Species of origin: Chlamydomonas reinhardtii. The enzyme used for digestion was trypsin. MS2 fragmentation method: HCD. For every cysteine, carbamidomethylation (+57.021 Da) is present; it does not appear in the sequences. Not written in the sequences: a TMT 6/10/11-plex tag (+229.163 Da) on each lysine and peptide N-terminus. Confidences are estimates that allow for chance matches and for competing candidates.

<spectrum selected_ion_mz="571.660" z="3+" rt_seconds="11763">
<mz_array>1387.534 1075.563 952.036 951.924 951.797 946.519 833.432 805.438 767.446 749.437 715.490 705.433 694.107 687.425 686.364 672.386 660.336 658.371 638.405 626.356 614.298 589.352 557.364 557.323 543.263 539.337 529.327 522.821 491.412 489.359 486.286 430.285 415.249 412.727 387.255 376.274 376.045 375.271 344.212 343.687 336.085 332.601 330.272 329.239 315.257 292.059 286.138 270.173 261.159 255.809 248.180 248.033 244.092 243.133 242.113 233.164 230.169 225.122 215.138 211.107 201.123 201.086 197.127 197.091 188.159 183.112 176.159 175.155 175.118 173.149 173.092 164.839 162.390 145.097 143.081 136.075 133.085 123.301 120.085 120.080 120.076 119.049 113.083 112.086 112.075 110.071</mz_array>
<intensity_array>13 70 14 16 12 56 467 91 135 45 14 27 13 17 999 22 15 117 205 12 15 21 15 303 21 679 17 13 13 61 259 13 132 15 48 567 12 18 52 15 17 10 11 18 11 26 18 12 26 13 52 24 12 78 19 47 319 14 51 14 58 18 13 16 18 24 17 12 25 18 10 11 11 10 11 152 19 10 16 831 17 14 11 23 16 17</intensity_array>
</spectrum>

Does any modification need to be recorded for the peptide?
No modifications to list.

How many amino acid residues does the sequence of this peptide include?
Its length is 11 residues.

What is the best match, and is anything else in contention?
NAAAEFLEVYK
Chance of being right: 99%

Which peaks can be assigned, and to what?
120.080 imm F, 136.075 imm Y, 143.081 internal AA, 173.092 internal AE-CO, 201.086 internal AE, 215.138 internal LE-CO, 225.122 internal LE-H2O, 230.169 tag ion, 233.164 internal FL-CO, 243.133 internal LE, 261.159 internal FL, 270.173 y2²⁺, 344.212 b1, 376.274 y1, 387.255 a2, 415.249 b2, 486.286 b3, 529.327 a4, 539.337 y2, 557.323 b4, 638.405 y3, 658.371 a5, 686.364 b5, 749.437 y4-H2O, 767.446 y4, 805.438 a6, 833.432 b6, 946.519 b7, 1075.563 b8

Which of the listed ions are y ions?
y1, y2, y3 and y4.

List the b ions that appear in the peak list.
b1, b2, b3, b4, b5, b6, b7 and b8.

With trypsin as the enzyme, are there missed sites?
None.